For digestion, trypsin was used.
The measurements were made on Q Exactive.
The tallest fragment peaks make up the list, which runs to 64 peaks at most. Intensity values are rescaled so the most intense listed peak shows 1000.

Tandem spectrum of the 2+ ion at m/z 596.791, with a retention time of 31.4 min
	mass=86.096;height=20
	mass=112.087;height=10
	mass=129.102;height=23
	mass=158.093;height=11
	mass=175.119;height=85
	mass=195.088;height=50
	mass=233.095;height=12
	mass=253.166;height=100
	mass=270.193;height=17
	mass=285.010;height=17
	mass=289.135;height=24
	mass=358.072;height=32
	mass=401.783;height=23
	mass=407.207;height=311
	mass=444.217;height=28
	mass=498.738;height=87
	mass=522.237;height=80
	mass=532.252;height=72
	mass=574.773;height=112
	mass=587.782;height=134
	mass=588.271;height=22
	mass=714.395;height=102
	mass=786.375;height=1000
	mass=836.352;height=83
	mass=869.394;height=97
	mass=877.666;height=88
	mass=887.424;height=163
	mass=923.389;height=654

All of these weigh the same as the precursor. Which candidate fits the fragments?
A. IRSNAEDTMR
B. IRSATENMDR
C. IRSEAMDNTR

A = IRSNAEDTMR.

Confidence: 99%
Fragment annotation:
b7 786.38
y8 923.39
y3 407.21
b8 887.42
p-H2O^2+ 587.78
b2-NH3 253.17
y1 175.12
y7 836.35
y4 522.24
b8^2+ 444.22
y2-NH3 289.14
imm L/I 86.10
b2 270.19
int(TM) 233.10
y1-NH3 158.09
imm R-NH3 112.09